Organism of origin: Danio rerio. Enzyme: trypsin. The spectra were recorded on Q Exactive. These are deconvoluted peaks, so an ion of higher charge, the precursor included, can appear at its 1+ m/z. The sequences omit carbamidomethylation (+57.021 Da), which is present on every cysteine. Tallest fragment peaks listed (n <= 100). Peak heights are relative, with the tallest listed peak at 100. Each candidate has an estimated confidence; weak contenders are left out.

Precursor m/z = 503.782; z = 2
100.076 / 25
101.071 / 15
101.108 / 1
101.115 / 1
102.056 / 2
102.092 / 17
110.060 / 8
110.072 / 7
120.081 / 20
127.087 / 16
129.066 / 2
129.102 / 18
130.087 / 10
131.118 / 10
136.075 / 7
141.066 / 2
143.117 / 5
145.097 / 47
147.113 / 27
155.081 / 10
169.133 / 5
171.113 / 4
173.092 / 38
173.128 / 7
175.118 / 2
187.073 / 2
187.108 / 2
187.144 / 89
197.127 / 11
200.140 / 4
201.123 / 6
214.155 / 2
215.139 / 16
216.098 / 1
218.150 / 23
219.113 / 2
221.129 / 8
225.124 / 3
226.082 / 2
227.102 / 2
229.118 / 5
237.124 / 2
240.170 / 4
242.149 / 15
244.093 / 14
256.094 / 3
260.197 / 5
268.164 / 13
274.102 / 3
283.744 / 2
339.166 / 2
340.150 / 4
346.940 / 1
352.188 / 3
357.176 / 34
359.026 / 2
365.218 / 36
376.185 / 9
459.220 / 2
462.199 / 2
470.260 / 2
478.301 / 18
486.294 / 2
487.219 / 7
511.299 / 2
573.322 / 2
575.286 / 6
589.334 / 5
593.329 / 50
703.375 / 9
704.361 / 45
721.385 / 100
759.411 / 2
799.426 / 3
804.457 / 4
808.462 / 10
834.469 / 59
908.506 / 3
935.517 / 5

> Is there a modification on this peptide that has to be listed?
No modification to report.

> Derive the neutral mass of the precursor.
1005.549 Da, i.e. (m/z − 1.00728) × 2.

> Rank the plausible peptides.
ATIQDIFAK, 0.99

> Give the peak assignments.
mz,ion
101.071,imm Q
101.108,imm K
120.081,imm F
129.102,y1-18
130.087,y1-17
145.097,a2
147.113,y1
155.081,b2-18
173.092,b2
187.144,internal TI-28
197.127,internal TI-18
200.140,y2-18
201.123,y2-17
214.155,internal IQ-28
215.139,internal TI
216.098,internal QD-28
218.150,y2
219.113,internal FA
229.118,internal DI
242.149,internal IQ
244.093,internal QD
268.164,b3-18
357.176,internal IQD
365.218,y3
376.185,internal DIF
470.260,internal IQDI
478.301,y4
593.329,y5
703.375,y6-18
704.361,y6-17
721.385,y6
834.469,y7
935.517,y8

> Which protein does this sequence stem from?
Embryonic 1 beta-globin (hbbe1.3, O93548), residues 10 to 18.

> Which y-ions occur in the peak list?
y1, y2, y3, y4, y5, y6, y7 and y8.

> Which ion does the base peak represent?
Peak at m/z 721.385, assigned y6: the last 6 residues (QDIFAK), charge 1+.

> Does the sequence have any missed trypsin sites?
Zero missed sites.